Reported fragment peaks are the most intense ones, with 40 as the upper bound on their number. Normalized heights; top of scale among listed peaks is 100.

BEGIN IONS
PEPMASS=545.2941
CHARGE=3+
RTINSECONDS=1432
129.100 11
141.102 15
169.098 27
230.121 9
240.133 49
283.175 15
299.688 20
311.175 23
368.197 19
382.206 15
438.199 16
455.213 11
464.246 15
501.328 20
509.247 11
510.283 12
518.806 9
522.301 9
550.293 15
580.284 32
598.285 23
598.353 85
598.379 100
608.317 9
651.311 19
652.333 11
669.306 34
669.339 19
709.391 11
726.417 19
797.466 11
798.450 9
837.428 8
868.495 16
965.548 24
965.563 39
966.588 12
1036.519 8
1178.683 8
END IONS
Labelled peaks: y(6)++ 299.688 | y(7) +Q 726.417 | y(8) +A 797.466 | y(9) +A 868.495 | y(10) +P 965.548 | y(11)++ +A 518.806 | y(13) +AA 1178.683 | y(16)++ +APA 709.391 | b(7) 598.285 | b(12) 1036.519 | y(11)-NH3++ 510.283 | b(5)-H2O 438.199 | b(7)-H2O 580.284 | b(8)-H2O 651.311 | internal APA 240.133 | internal PAAQ 368.197
Best match: ESAPAAAAPAAQPALAAR (90%)
Calculated mass: 1632.8584 Da
Share of listed intensity explained: 36%
From protein: Dihydrolipoyllysine-residue succinyltransferase component of 2-oxoglutarate dehydrogenase complex (sucB, P0AFG7)
Order not shown by the fragments: E1-S2, A3-A5, P13-R18

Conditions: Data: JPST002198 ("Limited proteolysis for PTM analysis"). The peptides come from proteins digested with trypsin. Spectrometer: TripleTOF 5600.